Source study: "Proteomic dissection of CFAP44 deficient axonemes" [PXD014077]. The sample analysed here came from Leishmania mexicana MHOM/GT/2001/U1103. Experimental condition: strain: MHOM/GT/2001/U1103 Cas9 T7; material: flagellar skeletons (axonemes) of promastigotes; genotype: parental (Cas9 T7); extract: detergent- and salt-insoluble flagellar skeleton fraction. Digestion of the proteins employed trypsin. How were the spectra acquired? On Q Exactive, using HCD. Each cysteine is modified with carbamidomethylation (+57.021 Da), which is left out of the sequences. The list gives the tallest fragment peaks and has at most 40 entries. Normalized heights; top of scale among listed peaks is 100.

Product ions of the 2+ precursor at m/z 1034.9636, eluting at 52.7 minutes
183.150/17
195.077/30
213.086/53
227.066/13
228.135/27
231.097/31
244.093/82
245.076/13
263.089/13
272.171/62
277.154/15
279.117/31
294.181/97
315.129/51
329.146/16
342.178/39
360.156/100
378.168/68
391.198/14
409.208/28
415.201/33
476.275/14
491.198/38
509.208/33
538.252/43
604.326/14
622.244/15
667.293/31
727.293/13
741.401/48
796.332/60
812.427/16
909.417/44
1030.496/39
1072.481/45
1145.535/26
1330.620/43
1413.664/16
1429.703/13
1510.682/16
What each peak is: 213.086 b2-H2O; 231.097 b2; 360.156 b3-H2O; 378.168 b3; 476.275 y4; 491.198 b4-H2O; 509.208 b4; 604.326 y5; 622.244 b5-H2O; 741.401 y6; 812.427 y7; 1030.496 y9; 1145.535 y10; 1330.620 y12
Proposed peptide: ETFMMVNADSMAHQTLDK 0.99
PTMs: none
Formula: C86H137N23O30S3
Calculated mass: 2067.9064 Da
Error: +3.0 ppm
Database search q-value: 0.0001
Neutral mass: 2067.913 Da